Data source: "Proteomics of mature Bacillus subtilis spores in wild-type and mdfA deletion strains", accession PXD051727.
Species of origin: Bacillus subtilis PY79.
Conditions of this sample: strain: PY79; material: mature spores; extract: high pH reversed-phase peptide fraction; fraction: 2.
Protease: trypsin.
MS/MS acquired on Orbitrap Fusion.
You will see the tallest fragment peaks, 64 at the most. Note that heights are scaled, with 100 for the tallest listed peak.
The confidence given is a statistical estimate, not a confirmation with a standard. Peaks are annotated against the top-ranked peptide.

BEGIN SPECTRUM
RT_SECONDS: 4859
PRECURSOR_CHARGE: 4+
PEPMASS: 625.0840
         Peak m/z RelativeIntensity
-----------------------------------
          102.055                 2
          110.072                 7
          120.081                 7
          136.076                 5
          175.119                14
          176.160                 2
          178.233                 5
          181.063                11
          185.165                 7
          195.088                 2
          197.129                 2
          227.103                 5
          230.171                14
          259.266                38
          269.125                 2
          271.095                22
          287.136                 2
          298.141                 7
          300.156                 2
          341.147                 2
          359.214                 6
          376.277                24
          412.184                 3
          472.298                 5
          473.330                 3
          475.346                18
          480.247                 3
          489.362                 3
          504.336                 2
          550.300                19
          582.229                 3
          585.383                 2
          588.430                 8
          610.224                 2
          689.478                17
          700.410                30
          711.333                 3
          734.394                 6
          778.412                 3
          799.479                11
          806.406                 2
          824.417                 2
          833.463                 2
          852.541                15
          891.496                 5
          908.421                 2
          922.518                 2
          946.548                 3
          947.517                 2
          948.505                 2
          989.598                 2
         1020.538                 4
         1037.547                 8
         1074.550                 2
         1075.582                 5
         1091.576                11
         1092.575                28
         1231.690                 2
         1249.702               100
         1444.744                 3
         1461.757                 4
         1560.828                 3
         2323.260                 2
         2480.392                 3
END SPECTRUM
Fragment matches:
| m/z | ion |
|---|---|
| 376.277 | y1 +K[TMT6plex] |
| 475.346 | y2 +V |
| 588.430 | y3 +I |
| 689.478 | y4 +T |
| 852.541 | y5 +Y |
| 989.598 | y6 +H |
| 1461.757 | y11 |
| 1560.828 | y12 +V |
| 922.518 | y15^2 +GIL |
| 341.147 | b4 |
| 412.184 | b5 +A |
| 711.333 | b8 +IEG |
| 824.417 | b9 +I |
| 806.406 | b9-H2O |
| 298.141 | int PEA |
| 300.156 | int IEG |
| 102.055 | imm. E |
| 110.072 | imm. H |
| 136.076 | imm. Y |
| 230.171 | intact tag |
Assignment: GGPEAIEGILVDNADGHYTIVK[TMT6plex] (0.99)
Error: +0.2 ppm; Explained intensity: 26%; Bonds covered: 13 of 21; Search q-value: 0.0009; Taxon: Bacillus subtilis; Precursor neutral mass: 2496.307 Da; Residues whose order the peaks leave open: G1-E4, I6-E7, D12-G16